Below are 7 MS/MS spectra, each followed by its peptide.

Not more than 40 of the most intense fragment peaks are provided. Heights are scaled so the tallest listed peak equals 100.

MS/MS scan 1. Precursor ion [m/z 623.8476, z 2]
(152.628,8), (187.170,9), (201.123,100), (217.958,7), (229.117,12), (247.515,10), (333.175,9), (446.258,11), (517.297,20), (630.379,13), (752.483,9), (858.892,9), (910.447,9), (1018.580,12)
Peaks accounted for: 333.175: y3; 446.258: y4; 517.297: y5; 630.379: y6; 1018.580: y10; 229.117: b2; 201.123: a2
Top candidate: DISSTLIALADK (confidence 90%)
Mods: none
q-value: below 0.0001
From protein: Metastasis-associated protein MTA1 (MTA1, Q13330)
Organism: Homo sapiens
Measured neutral mass: 1245.681 Da

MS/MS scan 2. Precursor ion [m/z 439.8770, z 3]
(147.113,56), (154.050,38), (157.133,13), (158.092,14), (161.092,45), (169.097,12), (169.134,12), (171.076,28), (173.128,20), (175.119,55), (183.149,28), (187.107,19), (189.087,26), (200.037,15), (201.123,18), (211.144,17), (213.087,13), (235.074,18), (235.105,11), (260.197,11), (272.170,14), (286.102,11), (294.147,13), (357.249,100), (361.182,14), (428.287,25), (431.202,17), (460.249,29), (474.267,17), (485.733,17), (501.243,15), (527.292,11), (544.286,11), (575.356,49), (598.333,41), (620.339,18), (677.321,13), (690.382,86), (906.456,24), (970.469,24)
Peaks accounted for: 147.113: y1; 294.147: y2; 431.202: y3; 544.286: y4; 970.469: y8; 485.733: y8(2+); 201.123: b2; 173.128: a2
Top candidate: ISM(+15.99)PDVDLHM(+15.99)K (confidence 99%)
Mods: oxidation on M3 and oxidation on M10
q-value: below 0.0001
From protein: Neuroblast differentiation-associated protein AHNAK (AHNAK, Q09666)
Organism: Homo sapiens
Measured neutral mass: 1316.609 Da

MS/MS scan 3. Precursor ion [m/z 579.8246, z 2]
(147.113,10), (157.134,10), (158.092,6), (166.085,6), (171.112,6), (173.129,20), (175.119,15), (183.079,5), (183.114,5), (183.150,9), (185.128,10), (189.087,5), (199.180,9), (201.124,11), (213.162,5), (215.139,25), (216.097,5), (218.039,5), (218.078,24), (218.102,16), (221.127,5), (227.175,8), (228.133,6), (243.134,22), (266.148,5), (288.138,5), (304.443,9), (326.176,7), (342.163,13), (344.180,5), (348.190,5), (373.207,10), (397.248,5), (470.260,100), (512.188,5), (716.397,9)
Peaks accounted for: 147.113: y1; 373.207: y3; 470.260: y4; 716.397: y6; 243.134: b2; 344.180: b3; 215.139: a2; 173.129: TV-28 internal; 183.114: TV-18 internal; 201.124: TV internal; 348.190: TVF internal
Top candidate: LETVFVPPEK (confidence 99%)
Mods: none
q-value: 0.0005
From protein: Uveal autoantigen with coiled-coil domains and ankyrin repeats (UACA, Q9BZF9)
Organism: Homo sapiens
Measured neutral mass: 1157.635 Da

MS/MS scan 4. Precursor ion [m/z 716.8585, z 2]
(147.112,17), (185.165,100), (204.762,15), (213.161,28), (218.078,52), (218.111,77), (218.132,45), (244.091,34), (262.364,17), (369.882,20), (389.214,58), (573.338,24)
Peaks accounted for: 147.112: y1; 389.214: y4; 573.338: y6; 213.161: b2; 185.165: a2; 244.091: DQ internal
Top candidate: VIDQEM(+15.99)QAIGGQK (confidence 90%)
Mods: oxidation on M6
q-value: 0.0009
From protein: Probable proline--tRNA ligase, mitochondrial (PARS2, Q7L3T8)
Organism: Homo sapiens
Measured neutral mass: 1431.702 Da

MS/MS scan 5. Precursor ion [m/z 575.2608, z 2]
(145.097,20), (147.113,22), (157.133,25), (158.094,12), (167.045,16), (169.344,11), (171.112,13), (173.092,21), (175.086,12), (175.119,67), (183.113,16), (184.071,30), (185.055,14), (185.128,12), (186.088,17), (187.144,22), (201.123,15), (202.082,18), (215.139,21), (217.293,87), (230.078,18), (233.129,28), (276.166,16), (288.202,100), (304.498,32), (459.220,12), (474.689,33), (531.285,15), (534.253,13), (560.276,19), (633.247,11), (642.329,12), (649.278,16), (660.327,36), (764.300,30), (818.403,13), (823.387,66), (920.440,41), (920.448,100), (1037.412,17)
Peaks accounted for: 175.119: y1; 288.202: y2; 531.285: y4; 660.327: y5; 823.387: y6; 920.448: y7; 230.078: b2; 158.094: y1-17; 642.329: y5-18; 202.082: a2; 633.247: PYEQD internal
Top candidate: NDPYEQDIR (confidence 99%)
Mods: none
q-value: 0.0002
From protein: Msx2-interacting protein (SPEN, Q96T58)
Organism: Homo sapiens
Measured neutral mass: 1148.507 Da

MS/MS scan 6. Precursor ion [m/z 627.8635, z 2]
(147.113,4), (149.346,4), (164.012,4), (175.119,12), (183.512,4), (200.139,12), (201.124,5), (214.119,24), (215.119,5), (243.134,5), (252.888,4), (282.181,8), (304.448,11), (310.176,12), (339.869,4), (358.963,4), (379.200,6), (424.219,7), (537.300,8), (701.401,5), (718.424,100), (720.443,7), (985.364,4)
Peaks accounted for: 175.119: y1; 718.424: y6; 310.176: b3; 424.219: b4; 537.300: b5; 701.401: y6-17; 282.181: a3; 214.119: VN internal
Top candidate: (-17.03)-QVVNIPSFIVR (confidence 90%)
Mods: cyclisation to pyroglutamate on the N-terminus
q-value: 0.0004
From protein: Small ribosomal subunit protein uS4 (RPS9, P46781)
Organism: Homo sapiens
Measured neutral mass: 1253.712 Da

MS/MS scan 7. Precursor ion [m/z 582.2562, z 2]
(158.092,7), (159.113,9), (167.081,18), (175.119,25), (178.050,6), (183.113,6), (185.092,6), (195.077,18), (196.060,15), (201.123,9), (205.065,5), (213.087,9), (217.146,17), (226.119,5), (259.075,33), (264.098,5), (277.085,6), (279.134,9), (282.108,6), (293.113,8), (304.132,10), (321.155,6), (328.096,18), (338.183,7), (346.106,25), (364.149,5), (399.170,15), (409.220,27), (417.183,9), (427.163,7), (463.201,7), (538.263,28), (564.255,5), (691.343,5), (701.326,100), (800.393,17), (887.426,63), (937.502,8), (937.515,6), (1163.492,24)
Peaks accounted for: 175.119: y1; 338.183: y2; 409.220: y3; 538.263: y4; 701.326: y5; 800.393: y6; 887.426: y7; 277.085: b2; 158.092: y1-17; 321.155: y2-17; 213.087: b2-64; 259.075: b2-18; 346.106: b3-18; 293.113: YE internal; 364.149: YEA internal
Top candidate: EM(+15.99)SVYEAYR (confidence 99%)
Mods: oxidation on M2
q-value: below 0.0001
From protein: Plectin (PLEC, Q15149)
Organism: Homo sapiens
Measured neutral mass: 1162.498 Da

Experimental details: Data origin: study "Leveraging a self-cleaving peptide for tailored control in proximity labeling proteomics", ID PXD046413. Sample: Homo sapiens. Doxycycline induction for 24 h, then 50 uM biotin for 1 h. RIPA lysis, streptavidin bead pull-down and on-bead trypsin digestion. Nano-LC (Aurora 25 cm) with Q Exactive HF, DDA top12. The digest was prepared with trypsin. Recorded on Q Exactive HF. These are deconvoluted peaks, so an ion of higher charge, the precursor included, can appear at its 1+ m/z.